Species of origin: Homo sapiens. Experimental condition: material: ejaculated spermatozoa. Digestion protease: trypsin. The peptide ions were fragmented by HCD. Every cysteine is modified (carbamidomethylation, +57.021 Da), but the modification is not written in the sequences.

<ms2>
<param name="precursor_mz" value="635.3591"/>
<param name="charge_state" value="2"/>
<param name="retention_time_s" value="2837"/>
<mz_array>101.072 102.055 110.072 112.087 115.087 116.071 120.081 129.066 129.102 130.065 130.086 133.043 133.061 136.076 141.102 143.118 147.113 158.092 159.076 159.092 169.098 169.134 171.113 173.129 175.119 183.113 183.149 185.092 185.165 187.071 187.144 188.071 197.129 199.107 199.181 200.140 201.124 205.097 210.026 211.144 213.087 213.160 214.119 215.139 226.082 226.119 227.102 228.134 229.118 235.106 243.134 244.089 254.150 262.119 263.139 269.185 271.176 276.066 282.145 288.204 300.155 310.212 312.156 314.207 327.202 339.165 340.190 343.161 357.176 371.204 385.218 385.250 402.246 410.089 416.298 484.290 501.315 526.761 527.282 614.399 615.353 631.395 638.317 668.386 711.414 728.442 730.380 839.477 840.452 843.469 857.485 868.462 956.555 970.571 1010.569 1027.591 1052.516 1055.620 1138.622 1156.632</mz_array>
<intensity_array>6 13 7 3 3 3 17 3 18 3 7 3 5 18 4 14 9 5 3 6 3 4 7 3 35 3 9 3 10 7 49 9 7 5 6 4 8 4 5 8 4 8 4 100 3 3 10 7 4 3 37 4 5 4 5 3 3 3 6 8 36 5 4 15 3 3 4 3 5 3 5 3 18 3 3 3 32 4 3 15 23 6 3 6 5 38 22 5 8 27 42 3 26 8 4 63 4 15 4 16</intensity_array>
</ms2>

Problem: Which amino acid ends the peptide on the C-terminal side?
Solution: It is arginine (R).

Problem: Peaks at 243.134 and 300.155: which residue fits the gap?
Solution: The peaks are 57.021 apart, matching glycine (G) with residue mass 57.021.

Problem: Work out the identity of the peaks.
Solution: 175.119 is y1, 288.204 is y2, 402.246 is y3, 501.315 is y4, 614.399 is y5, 728.442 is y6, 857.485 is y7, 970.571 is y8, 1027.591 is y9, 1156.632 is y10, 243.134 is b2, 300.155 is b3, 158.092 is y1-NH3, 271.176 is y2-NH3, 385.218 is y3-NH3, 484.290 is y4-NH3, 711.414 is y6-NH3, 840.452 is y7-NH3, 1010.569 is y9-NH3, 1138.622 is y10-H2O, 282.145 is b3-H2O, 638.317 is b6-H2O, 215.139 is a2, 143.118 is internal-GL-CO, 159.076 is internal-EG-CO, 171.113 is internal-GL, 185.165 is internal-LV-CO, 187.071 is internal-EG, 200.140 is internal-NL-CO, 213.160 is internal-LV, 214.119 is internal-VN, 228.134 is internal-NL, 327.202 is internal-NLV, 357.176 is internal-LQ[+0.9840]N, 102.055 is immonium E, 112.087 is immonium R-NH3

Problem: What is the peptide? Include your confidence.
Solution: IEGLQ[+0.9840]NLVNLR
Posterior probability: 0.99

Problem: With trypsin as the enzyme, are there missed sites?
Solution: There are none.